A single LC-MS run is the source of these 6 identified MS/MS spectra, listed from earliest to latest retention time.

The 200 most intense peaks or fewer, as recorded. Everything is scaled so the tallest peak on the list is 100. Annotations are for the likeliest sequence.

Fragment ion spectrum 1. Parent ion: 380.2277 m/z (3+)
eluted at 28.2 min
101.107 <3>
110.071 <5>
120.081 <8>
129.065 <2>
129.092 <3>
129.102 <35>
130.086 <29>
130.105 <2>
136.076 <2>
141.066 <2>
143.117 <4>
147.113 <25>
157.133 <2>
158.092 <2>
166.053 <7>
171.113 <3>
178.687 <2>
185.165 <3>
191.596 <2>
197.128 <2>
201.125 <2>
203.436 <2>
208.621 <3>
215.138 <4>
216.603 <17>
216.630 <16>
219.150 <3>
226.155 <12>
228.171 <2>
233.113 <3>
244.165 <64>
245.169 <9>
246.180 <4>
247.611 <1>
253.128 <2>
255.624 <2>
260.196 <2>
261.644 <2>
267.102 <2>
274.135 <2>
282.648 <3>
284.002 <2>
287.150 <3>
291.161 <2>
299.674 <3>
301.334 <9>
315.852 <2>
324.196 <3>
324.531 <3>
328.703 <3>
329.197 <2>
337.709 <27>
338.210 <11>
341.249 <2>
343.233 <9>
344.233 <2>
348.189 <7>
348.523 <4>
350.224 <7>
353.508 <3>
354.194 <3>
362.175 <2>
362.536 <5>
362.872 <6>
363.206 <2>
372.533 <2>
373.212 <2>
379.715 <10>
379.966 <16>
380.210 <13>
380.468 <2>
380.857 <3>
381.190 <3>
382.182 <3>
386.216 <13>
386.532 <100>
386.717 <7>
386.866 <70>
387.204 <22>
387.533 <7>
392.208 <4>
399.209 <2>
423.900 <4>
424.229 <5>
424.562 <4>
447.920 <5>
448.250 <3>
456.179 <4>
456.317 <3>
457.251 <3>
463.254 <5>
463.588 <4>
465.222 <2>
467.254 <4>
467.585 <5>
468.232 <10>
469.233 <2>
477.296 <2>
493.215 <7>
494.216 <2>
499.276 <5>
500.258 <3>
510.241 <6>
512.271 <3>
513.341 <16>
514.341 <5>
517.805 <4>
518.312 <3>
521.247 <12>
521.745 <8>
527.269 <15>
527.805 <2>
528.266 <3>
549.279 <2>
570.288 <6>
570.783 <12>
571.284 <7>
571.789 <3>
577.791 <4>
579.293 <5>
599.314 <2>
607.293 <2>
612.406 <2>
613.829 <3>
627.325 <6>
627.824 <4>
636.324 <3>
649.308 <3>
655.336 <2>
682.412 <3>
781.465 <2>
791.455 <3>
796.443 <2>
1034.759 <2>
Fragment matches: 147.11 (y_1) | 244.17 (y_2) | 343.23 (y_3) | 456.32 (y_4) | 513.34 (y_5) | 612.41 (y_6) | 477.30 (y_9^2+) | 399.21 (b_4) | 527.27 (b_5) | 796.44 (b_8) | 129.10 (y_1-H2O) | 130.09 (y_1-NH3) | 226.16 (y_2-H2O) | 382.18 (b_4-NH3) | 191.60 (b_4-NH3^2+) | 510.24 (b_5-NH3) | 255.62 (b_5-NH3^2+) | 158.09 (a_2) | 499.28 (a_5) | 101.11 (immonium K) | 130.11 (y_1-H2O iso1) | 245.17 (y_2 iso1) | 344.23 (y_3 iso1) | 514.34 (y_5 iso1)
Matches:
#1 NARGQVGLVPK - 99%
Chemical formula: C49H87N17O14

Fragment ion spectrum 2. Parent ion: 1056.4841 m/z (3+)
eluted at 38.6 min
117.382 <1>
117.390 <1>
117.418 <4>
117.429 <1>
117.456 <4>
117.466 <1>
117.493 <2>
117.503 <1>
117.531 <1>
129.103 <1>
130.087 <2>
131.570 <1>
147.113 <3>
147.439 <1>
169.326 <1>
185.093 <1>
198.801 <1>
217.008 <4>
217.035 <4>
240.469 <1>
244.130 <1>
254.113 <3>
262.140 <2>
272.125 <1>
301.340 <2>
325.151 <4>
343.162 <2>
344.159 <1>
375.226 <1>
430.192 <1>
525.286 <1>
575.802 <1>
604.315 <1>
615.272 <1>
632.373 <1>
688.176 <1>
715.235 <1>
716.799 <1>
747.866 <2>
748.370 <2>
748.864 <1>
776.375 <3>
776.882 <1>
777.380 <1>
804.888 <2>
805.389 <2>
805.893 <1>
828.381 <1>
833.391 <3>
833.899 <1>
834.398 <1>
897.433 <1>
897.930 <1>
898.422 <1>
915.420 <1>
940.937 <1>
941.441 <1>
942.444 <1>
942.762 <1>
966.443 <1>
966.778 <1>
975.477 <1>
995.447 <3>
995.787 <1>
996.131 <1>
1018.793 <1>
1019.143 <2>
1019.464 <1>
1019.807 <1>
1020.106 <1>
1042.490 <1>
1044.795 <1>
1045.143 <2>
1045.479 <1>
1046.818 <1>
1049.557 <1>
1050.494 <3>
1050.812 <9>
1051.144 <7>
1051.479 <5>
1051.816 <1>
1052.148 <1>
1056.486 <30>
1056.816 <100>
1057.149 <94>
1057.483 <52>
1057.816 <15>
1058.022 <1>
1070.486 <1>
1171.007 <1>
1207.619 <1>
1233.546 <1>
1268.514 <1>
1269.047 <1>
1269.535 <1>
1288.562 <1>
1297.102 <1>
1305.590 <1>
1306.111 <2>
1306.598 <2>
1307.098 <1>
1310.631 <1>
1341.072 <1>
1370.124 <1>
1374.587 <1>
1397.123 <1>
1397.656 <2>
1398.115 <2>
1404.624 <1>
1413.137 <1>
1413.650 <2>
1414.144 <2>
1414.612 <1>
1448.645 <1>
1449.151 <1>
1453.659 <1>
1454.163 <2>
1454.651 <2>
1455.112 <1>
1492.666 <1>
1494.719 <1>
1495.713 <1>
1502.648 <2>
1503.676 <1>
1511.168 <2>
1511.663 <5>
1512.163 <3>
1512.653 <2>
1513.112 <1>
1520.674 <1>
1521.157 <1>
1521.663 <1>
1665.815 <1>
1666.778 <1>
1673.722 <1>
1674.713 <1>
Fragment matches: 147.11 (y_1) | 262.14 (y_2) | 375.23 (y_3) | 632.37 (y_6) | 1049.56 (y_10) | 525.29 (y_10^2+) | 575.80 (y_11^2+) | 1207.62 (y_12) | 604.32 (y_12^2+) | 1310.63 (y_13) | 1397.66 (y_14) | 1494.72 (y_15) | 747.87 (y_15^2+) | 776.38 (y_16^2+) | 804.89 (y_17^2+) | 1665.82 (y_18) | 833.39 (y_18^2+) | 897.43 (y_20^2+) | 940.94 (y_21^2+) | 1305.59 (y_31^2+) | 1413.14 (y_33^2+) | 1448.65 (y_34^2+) | 1018.79 (y_36^3+) | 185.09 (b_2) | 272.13 (b_3) | 343.16 (b_4) | 430.19 (b_5) | 615.27 (b_7) | 828.38 (b_9) | 915.42 (b_10) | 1374.59 (b_17) | 1502.65 (b_19) | 1673.72 (b_22) | 1397.12 (b_34^2+) | 1453.66 (b_35^2+) | 1511.17 (b_36^2+) | 129.10 (y_1-H2O) | 130.09 (y_1-NH3) | 1297.10 (y_31-NH3^2+) | 1404.62 (y_33-NH3^2+) | 254.11 (b_3-H2O) | 325.15 (b_4-H2O) | 1414.61 (b_18-NH3) | 244.13 (a_3) | 1050.49 (precursor-H2O^3+) | 1050.81 (precursor-NH3^3+) | 1056.49 (precursor^3+) | 748.37 (y_15^2+ iso1) | 776.88 (y_16^2+ iso1) | 777.38 (y_16^2+ iso2) | 805.39 (y_17^2+ iso1) | 805.89 (y_17^2+ iso2) | 833.90 (y_18^2+ iso1) | 834.40 (y_18^2+ iso2) | 897.93 (y_20^2+ iso1) | 941.44 (y_21^2+ iso1) | 1051.14 (precursor-NH3^3+ iso1) | 1051.48 (precursor-NH3^3+ iso2) | 1051.82 (precursor-NH3^3+ iso3) | 1056.82 (precursor^3+ iso1) | 1057.15 (precursor^3+ iso2) | 1057.48 (precursor^3+ iso3) | 1413.65 (y_33^2+ iso1) | 1414.14 (y_33^2+ iso2) | 1449.15 (y_34^2+ iso1) | 1454.16 (b_35^2+ iso1) | 1495.71 (y_15 iso1) | 1511.66 (b_36^2+ iso1) | 1512.16 (b_36^2+ iso2) | 1512.65 (b_36^2+ iso3) | 1674.71 (b_22 iso1)
Matches:
#1 [+42.0106]-AASASQGGRSGGGGGSSGAGGGPSCGTSSSRSGLLDK - 99%
Chemical formula: C121H203N45O53S

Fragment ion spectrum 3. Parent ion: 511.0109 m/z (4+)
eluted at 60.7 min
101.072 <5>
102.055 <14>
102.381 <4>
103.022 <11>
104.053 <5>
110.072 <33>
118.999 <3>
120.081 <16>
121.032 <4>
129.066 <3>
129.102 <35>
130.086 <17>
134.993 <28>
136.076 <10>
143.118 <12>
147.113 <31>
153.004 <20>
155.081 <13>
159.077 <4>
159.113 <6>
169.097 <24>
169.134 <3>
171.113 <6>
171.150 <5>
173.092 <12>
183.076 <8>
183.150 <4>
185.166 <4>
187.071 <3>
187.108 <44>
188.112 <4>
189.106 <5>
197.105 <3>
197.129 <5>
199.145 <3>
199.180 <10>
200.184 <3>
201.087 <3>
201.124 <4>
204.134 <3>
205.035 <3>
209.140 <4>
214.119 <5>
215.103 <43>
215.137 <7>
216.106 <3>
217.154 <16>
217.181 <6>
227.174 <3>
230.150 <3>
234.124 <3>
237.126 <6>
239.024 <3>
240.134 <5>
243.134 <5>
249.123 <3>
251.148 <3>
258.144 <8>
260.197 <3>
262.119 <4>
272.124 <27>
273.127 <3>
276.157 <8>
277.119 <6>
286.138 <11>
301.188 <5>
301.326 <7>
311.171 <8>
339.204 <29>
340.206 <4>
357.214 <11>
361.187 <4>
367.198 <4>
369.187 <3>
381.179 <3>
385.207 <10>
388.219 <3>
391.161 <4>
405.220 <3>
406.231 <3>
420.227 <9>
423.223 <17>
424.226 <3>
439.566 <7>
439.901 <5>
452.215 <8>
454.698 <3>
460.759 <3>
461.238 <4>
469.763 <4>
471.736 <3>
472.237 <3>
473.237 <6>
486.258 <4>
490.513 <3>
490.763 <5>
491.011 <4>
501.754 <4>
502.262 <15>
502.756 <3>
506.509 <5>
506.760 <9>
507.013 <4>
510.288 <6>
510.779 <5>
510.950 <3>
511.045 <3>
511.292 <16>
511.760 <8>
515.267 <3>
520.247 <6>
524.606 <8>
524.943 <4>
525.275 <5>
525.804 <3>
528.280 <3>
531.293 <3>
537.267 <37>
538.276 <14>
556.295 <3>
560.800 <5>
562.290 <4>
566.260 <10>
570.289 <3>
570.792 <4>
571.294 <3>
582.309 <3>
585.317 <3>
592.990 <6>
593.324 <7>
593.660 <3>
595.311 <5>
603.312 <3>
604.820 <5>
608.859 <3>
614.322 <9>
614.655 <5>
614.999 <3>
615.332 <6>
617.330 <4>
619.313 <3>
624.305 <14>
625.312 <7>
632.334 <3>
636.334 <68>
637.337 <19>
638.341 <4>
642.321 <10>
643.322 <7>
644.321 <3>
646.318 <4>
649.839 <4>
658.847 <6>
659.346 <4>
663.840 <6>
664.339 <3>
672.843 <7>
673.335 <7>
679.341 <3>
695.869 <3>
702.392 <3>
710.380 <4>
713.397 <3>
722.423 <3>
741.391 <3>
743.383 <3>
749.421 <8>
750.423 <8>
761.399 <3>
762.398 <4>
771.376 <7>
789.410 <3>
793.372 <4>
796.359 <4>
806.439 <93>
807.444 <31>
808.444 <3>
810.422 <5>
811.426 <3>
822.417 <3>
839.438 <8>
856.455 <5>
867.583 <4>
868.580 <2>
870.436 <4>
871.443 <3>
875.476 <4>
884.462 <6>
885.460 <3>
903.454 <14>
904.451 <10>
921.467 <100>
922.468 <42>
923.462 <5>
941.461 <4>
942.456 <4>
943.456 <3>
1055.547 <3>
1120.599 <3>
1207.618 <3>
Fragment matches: 147.11 (y_1) | 381.18 (y_3) | 452.22 (y_4) | 566.26 (y_5) | 679.34 (y_6) | 501.75 (y_9^2+) | 570.29 (y_10^2+) | 562.29 (y_14^3+) | 595.31 (y_15^3+) | 614.32 (y_16^3+) | 201.09 (b_2) | 642.32 (b_6) | 129.10 (y_1-H2O) | 130.09 (y_1-NH3) | 230.15 (y_2-CH4SO) | 277.12 (y_2-NH3) | 388.22 (y_4-CH4SO) | 502.26 (y_5-CH4SO) | 839.44 (y_8-CH4SO) | 183.08 (b_2-H2O) | 624.31 (b_6-H2O) | 771.38 (b_7-H2O) | 884.46 (b_8-H2O) | 1120.60 (b_10-H2O) | 560.80 (b_10-H2O^2+) | 1207.62 (b_11-H2O) | 672.84 (b_12-H2O^2+) | 673.34 (b_12-NH3^2+) | 822.42 (b_15-NH3^2+) | 102.06 (a_1) | 173.09 (a_2) | 506.51 (precursor-H2O^4+) | 506.76 (precursor-NH3^4+) | 286.14 (internal GVE) | 104.05 (immonium M) | 110.07 (immonium H) | 120.08 (immonium F) | 507.01 (precursor-NH3^4+ iso1) | 570.79 (y_10^2+ iso1) | 571.29 (y_10^2+ iso2) | 614.66 (y_16^3+ iso1) | 625.31 (b_6-H2O iso1) | 643.32 (b_6 iso1) | 644.32 (b_6 iso2) | 885.46 (b_8-H2O iso1)
Matches:
#1 EAGVERFIHVSHLNASM[+15.9949]K - 90%
Chemical formula: C88H141N27O27S
Another precursor seems to contribute: VDGLVNFEK/2 at m/z 510.77, with 215.10 (b_2) | 272.12 (b_3) | 276.16 (y_2) | 385.21 (b_4) | 423.22 (y_3) | 537.27 (y_4) | 636.33 (y_5) | 749.42 (y_6) | 806.44 (y_7) | 921.47 (y_8)

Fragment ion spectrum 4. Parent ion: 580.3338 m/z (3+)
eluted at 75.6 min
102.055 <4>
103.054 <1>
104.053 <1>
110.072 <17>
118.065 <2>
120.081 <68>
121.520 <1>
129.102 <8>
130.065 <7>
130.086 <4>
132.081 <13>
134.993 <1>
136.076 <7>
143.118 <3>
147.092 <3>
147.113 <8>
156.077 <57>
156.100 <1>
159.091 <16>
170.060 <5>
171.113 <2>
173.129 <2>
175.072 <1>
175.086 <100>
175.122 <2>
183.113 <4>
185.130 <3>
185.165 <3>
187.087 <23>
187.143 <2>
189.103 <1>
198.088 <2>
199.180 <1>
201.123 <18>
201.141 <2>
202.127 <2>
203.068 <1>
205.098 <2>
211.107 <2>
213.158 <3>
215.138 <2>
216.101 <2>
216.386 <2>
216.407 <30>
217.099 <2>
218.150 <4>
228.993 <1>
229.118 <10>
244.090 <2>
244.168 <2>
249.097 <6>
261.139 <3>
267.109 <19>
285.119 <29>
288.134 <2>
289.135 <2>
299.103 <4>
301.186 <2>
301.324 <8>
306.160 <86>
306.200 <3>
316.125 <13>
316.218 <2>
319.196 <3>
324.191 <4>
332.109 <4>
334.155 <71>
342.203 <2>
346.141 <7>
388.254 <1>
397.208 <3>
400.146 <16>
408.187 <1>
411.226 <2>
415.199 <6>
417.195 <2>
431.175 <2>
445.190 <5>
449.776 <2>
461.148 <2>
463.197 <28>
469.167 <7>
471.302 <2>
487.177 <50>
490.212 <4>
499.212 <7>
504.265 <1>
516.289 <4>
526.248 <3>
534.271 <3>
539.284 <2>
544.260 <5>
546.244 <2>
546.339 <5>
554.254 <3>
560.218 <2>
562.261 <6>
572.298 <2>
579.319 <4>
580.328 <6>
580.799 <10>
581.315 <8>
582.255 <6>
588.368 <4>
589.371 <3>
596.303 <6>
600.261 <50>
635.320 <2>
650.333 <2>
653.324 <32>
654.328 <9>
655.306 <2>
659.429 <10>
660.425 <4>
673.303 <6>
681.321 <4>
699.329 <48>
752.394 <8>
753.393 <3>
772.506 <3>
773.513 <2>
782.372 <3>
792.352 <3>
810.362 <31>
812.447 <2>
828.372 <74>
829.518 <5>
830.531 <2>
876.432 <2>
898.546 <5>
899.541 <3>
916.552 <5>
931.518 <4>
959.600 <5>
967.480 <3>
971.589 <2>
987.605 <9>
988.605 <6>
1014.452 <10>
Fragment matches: 147.11 (y_1) | 218.15 (y_2) | 319.20 (y_3) | 539.28 (y_5) | 596.30 (y_6) | 653.32 (y_7) | 752.39 (y_8) | 967.48 (y_11) | 546.34 (b_4) | 659.43 (b_5) | 772.51 (b_6) | 829.52 (b_7) | 916.55 (b_8) | 987.61 (b_9) | 129.10 (y_1-H2O) | 130.09 (y_1-NH3) | 201.12 (y_2-NH3) | 301.19 (y_3-H2O) | 261.14 (y_5-H2O^2+) | 635.32 (y_7-H2O) | 898.55 (b_8-H2O) | 449.78 (b_8-H2O^2+) | 959.60 (a_9) | 580.33 (precursor^3+) | 136.08 (immonium Y) | 202.13 (y_2-NH3 iso1) | 654.33 (y_7 iso1) | 753.39 (y_8 iso1) | 773.51 (b_6 iso1) | 899.54 (b_8-H2O iso1) | 988.61 (b_9 iso1)
Matches:
#1 LRYIILGSAVGGGYTAK - 90%
Chemical formula: C80H131N21O22

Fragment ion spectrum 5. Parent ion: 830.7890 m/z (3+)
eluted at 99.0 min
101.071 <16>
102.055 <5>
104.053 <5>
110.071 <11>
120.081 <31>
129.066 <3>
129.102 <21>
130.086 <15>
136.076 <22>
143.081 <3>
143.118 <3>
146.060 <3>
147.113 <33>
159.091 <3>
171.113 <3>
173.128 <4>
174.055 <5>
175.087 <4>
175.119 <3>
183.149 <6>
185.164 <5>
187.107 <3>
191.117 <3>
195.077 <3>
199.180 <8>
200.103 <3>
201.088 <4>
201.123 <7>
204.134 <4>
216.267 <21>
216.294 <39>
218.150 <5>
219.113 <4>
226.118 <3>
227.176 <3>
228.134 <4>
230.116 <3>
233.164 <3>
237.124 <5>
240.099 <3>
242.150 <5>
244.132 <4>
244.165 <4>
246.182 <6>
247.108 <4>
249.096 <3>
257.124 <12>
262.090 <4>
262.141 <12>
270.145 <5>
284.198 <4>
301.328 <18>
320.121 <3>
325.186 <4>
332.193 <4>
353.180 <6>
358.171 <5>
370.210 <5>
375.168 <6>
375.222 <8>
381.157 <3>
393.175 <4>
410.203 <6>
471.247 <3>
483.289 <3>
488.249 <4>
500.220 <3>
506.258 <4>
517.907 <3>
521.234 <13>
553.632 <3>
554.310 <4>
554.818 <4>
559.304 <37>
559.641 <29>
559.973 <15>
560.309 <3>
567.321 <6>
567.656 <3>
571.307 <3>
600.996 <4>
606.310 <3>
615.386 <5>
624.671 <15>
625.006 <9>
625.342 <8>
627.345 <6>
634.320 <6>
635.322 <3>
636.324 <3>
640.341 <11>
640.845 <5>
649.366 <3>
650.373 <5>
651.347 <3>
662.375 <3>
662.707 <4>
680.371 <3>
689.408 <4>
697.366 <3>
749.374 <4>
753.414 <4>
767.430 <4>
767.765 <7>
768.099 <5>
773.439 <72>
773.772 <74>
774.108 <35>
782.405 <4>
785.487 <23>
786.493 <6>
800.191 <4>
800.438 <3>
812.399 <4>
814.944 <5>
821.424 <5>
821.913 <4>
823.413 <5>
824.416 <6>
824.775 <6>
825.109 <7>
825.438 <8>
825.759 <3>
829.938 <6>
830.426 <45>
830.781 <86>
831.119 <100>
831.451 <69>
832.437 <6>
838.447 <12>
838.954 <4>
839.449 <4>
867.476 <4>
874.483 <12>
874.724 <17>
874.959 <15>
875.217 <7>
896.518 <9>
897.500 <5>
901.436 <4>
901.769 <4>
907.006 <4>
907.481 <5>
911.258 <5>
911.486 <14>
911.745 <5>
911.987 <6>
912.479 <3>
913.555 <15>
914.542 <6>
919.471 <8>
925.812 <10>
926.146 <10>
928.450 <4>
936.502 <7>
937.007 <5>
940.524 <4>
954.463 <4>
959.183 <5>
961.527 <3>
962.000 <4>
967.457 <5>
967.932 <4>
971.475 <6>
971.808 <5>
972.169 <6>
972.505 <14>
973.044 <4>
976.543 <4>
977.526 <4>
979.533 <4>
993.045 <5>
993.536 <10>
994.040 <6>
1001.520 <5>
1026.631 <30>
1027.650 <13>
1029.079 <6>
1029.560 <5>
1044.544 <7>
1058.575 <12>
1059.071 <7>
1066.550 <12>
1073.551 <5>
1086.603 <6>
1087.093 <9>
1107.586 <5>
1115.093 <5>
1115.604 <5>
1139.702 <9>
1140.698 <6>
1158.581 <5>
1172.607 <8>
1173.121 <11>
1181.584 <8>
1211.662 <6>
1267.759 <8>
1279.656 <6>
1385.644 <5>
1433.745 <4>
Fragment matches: 147.11 (y_1) | 262.14 (y_2) | 375.22 (y_3) | 506.26 (y_4) | 1211.66 (y_11) | 940.52 (y_16^2+) | 773.44 (y_20^3+) | 1279.66 (b_11) | 640.34 (b_11^2+) | 814.94 (b_14^2+) | 936.50 (b_17^2+) | 993.05 (b_18^2+) | 1058.58 (b_19^2+) | 1115.09 (b_20^2+) | 1172.61 (b_21^2+) | 129.10 (y_1-H2O) | 130.09 (y_1-NH3) | 244.13 (y_2-H2O) | 488.25 (y_4-H2O) | 867.48 (y_15-H2O^2+) | 824.78 (precursor-H2O^3+) | 830.78 (precursor^3+) | 101.07 (immonium Q) | 104.05 (immonium M) | 110.07 (immonium H) | 640.85 (b_11^2+ iso1) | 773.77 (y_20^3+ iso1) | 774.11 (y_20^3+ iso2) | 825.11 (precursor-H2O^3+ iso1) | 825.44 (precursor-H2O^3+ iso2) | 831.12 (precursor^3+ iso1) | 831.45 (precursor^3+ iso2) | 937.01 (b_17^2+ iso1) | 1059.07 (b_19^2+ iso1) | 1115.60 (b_20^2+ iso1)
Matches:
#1 GDPLLDQRRLDLVHTAALMLDK - 90%
Chemical formula: C108H184N32O33S

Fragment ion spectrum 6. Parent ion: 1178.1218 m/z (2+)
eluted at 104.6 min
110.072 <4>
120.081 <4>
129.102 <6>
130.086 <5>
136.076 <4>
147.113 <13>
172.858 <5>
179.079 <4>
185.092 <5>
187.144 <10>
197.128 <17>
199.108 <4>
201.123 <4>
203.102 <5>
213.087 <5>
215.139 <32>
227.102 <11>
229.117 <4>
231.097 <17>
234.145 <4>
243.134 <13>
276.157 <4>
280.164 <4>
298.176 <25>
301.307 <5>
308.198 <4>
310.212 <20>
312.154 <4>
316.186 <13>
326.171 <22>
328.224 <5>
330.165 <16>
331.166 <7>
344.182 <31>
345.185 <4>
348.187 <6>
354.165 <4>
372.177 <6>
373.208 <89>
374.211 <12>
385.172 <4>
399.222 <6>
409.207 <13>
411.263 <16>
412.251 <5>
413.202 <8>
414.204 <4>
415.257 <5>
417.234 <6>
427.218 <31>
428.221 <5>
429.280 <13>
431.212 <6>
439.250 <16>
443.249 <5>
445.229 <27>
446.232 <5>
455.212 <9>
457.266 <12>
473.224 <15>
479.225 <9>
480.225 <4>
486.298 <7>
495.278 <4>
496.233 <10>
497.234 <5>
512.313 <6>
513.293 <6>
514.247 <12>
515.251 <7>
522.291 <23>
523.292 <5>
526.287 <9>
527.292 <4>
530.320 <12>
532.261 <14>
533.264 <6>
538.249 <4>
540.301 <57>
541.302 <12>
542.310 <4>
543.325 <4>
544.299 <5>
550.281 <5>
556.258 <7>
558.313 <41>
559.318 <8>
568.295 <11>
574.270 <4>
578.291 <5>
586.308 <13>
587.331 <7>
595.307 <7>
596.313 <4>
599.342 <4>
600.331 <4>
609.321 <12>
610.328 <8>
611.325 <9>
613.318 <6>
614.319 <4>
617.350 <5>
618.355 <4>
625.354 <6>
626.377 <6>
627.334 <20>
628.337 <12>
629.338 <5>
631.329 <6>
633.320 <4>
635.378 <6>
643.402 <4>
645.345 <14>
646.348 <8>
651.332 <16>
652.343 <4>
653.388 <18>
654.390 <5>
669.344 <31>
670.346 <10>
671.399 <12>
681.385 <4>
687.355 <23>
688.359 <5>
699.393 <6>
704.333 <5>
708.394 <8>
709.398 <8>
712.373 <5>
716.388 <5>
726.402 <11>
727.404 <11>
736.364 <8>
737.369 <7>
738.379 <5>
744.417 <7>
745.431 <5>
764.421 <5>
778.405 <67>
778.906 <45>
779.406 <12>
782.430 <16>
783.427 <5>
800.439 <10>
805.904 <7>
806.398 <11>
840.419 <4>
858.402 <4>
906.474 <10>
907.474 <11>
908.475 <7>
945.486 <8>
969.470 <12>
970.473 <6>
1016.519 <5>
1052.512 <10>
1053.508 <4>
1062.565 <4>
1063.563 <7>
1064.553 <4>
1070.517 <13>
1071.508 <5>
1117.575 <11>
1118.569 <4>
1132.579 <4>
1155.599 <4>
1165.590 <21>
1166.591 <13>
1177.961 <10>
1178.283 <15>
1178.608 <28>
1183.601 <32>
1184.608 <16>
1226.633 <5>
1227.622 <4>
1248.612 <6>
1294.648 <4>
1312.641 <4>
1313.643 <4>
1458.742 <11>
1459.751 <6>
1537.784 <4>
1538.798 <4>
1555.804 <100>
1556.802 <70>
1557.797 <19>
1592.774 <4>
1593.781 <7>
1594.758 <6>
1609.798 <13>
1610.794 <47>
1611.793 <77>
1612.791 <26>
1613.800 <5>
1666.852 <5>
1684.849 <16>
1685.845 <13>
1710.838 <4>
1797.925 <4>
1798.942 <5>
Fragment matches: 147.11 (y_1) | 276.16 (y_2) | 373.21 (y_3) | 716.39 (y_6) | 945.49 (y_8) | 1016.52 (y_9) | 1117.58 (y_10) | 1248.61 (y_11) | 1458.74 (y_13) | 1555.80 (y_14) | 778.41 (y_14^2+) | 1684.85 (y_15) | 1797.93 (y_16) | 215.14 (b_2) | 328.22 (b_3) | 558.31 (b_5) | 671.40 (b_6) | 800.44 (b_7) | 129.10 (y_1-H2O) | 130.09 (y_1-NH3) | 550.28 (y_10-H2O^2+) | 1537.78 (y_14-H2O) | 197.13 (b_2-H2O) | 310.21 (b_3-H2O) | 411.26 (b_4-H2O) | 540.30 (b_5-H2O) | 653.39 (b_6-H2O) | 782.43 (b_7-H2O) | 187.14 (a_2) | 530.32 (a_5) | 643.40 (a_6) | 298.18 (internal TLT-H2O) | 308.20 (internal PPL) | 316.19 (internal TLT) | 326.17 (internal LTE-H2O) | 344.18 (internal LTE) | 354.17 (internal EIE-H2O) | 372.18 (internal EIE) | 445.23 (internal TLTE) | 457.27 (internal LTEI) | 473.22 (internal TEIE) | 611.33 (internal PPLMTA) | 345.19 (internal LTE iso1) | 374.21 (y_3 iso1) | 446.23 (internal TLTE iso1) | 541.30 (b_5-H2O iso1) | 542.31 (b_5-H2O iso2) | 559.32 (b_5 iso1) | 654.39 (b_6-H2O iso1) | 778.91 (y_14^2+ iso1) | 779.41 (y_14^2+ iso2) | 783.43 (b_7-H2O iso1) | 1118.57 (y_10 iso1) | 1459.75 (y_13 iso1) | 1538.80 (y_14-H2O iso1) | 1556.80 (y_14 iso1) | 1557.80 (y_14 iso2) | 1685.85 (y_15 iso1) | 1798.94 (y_16 iso1)
Matches:
#1 ITLTEIEPPLMTATQETIPEK - 99%
Chemical formula: C104H175N23O36S

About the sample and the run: The sample was taken from Mus musculus. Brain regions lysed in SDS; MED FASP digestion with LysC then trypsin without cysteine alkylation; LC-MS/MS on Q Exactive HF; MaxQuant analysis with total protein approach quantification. Recorded for this sample: strain: C57BL/10J; extract: SDS lysate, MED FASP LysC and trypsin digest. Proteolytic enzyme: trypsin. Run on Q Exactive HF, fragmented with HCD.